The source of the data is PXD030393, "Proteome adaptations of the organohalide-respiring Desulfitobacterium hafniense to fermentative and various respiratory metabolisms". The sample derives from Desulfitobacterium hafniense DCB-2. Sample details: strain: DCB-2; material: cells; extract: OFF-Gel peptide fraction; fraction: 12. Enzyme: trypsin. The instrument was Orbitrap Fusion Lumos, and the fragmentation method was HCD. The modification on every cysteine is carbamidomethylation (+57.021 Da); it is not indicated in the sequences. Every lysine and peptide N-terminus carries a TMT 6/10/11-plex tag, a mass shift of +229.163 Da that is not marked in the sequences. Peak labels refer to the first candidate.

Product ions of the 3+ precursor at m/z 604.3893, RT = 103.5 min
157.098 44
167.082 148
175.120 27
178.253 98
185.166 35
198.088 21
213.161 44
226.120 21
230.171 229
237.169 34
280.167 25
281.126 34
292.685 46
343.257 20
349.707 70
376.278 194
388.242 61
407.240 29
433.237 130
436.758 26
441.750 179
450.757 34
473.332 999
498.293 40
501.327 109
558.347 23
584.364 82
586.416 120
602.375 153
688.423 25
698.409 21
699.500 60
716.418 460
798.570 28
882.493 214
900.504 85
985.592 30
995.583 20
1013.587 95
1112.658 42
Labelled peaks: 376.278 = y1; 473.332 = y2; 237.169 = y2++; 586.416 = y3; 699.500 = y4; 798.570 = y5; 388.242 = b2; 501.327 = b3; 602.375 = b4; 716.418 = b5; 900.504 = b7; 1013.587 = b8; 1112.658 = b9; 584.364 = b4-H2O; 698.409 = b5-H2O; 882.493 = b7-H2O; 995.583 = b8-H2O; 688.423 = a5; 985.592 = a8; 185.166 = internal-LV-CO; 213.161 = internal-LV; 230.171 = cleaved tag
Putative peptide: ASITNPSLVIIPK
Certainty: near certain
Modifications: only the fixed ones | Chemical formula: C78[13C]8H149N17[15N]2O22 | Calculated monoisotopic mass: 1810.1334 Da | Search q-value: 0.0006 | Termini: one end was not made by the enzyme